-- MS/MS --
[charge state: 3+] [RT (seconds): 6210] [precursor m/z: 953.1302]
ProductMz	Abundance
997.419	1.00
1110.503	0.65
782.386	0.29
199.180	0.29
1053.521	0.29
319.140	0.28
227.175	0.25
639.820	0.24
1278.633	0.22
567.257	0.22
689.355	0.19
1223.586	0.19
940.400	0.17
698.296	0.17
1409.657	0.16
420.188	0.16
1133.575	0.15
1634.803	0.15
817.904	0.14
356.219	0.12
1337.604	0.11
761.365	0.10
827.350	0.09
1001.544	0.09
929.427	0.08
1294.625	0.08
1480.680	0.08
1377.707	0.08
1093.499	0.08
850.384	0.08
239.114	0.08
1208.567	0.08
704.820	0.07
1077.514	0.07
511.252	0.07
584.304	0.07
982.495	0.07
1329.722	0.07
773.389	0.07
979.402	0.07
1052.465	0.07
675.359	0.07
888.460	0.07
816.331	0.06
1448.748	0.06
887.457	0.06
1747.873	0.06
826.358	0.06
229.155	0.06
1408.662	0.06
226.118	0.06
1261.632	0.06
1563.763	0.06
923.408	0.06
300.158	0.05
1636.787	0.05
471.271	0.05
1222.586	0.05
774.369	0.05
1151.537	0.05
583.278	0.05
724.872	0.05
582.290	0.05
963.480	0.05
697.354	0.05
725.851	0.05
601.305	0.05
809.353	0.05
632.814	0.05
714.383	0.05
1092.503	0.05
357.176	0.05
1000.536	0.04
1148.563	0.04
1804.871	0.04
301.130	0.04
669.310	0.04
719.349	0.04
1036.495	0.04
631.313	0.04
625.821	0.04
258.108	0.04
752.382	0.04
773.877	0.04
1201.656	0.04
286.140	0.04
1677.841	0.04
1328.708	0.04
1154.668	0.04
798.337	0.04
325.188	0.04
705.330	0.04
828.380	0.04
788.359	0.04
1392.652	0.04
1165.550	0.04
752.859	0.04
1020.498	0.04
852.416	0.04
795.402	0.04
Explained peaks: 997.42 -> y8+, 1110.50 -> y9+, 782.39 -> b14++, 199.18 -> a2+, 1053.52 -> b9+, 319.14 -> y2+, 227.18 -> b2+, 639.82 -> b11++, 1278.63 -> b11+, 567.26 -> y4+, 689.36 -> b12++, 1223.59 -> y10+, 940.40 -> y7+, 698.30 -> y5+, 1409.66 -> y12+, 420.19 -> y3+, 1634.80 -> b15+, 817.90 -> b15++, 356.22 -> b3+, 1294.63 -> y11+, 1480.68 -> y13+, 1377.71 -> b12+, 239.11 -> int(TH), 511.25 -> int(PQVAD), 773.39 -> b14-H2O++, 979.40 -> y8-H2O+, 1448.75 -> b13+, 1747.87 -> b16+, 826.36 -> y6+, 226.12 -> int(PQ), 1563.76 -> b14+, 300.16 -> int(DAI), 724.87 -> b13++, 582.29 -> int(PQVADA), 697.35 -> b6-NH3+, 601.31 -> b5+, 714.38 -> b6+, 1092.50 -> y9-H2O+, 357.18 -> int(VADA), 1804.87 -> y16+, 301.13 -> y2-H2O+, 1036.50 -> b9-NH3+, 631.31 -> b11-NH3++, 258.11 -> int(ADA), 773.88 -> b14-NH3++, 286.14 -> int(VAD), 325.19 -> int(PQV), 705.33 -> y12++
Peptide: LLEMNLMHAPQVADAILGNQMFTHY (0.99)
Precursor mass error: -2.6 ppm; Matched intensity: 69%; Backbone bonds with an ion: 18 of 24; Protein: Clathrin heavy chain 1 (CLTC, Q00610); Position in protein: 584-608; Taxon: Homo sapiens

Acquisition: The biological source of the sample is Homo sapiens. Sample conditions: material: lung tissue; clinical group: lung adenocarcinoma tumor; method: nanoLC-MS/MS, Q Exactive Plus, data-dependent, label-free. Peptides were fragmented with HCD.